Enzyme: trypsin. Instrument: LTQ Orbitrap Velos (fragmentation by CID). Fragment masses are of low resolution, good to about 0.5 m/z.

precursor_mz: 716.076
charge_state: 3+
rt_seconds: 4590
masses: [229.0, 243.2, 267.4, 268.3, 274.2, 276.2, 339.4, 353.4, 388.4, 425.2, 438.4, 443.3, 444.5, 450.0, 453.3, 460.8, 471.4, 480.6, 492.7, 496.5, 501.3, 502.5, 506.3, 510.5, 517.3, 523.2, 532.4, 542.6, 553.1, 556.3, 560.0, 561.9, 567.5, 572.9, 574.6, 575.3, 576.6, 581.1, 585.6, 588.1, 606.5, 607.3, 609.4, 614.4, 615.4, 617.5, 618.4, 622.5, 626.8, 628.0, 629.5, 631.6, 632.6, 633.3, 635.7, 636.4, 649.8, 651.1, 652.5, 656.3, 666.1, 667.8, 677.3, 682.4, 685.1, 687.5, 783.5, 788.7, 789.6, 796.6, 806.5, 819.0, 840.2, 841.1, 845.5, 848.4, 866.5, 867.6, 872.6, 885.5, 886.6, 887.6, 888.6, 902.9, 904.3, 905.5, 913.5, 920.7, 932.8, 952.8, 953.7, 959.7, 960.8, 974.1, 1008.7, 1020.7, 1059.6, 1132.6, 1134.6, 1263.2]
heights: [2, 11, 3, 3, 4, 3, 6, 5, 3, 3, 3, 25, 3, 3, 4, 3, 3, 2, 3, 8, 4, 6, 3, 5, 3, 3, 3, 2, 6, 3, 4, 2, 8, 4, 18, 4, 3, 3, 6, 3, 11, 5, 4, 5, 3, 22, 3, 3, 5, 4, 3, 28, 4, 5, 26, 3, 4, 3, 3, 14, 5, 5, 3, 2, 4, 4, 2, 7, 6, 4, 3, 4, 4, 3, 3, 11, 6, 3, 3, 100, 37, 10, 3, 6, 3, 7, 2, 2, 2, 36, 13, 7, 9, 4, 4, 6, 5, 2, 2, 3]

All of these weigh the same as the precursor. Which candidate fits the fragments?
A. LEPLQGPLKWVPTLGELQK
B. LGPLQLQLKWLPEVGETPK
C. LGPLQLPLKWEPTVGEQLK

Candidate A.

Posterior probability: 90%
Peaks accounted for: {"885.5": "y8", "886.6": "y8 13C", "952.8": "y17²⁺", "631.6": "b11²⁺", "635.7": "y17³⁺", "443.3": "y8²⁺", "574.6": "y5", "243.2": "b2", "848.4": "b8", "788.7": "y7", "453.3": "b4", "687.5": "y6", "388.4": "y3", "517.3": "y4"}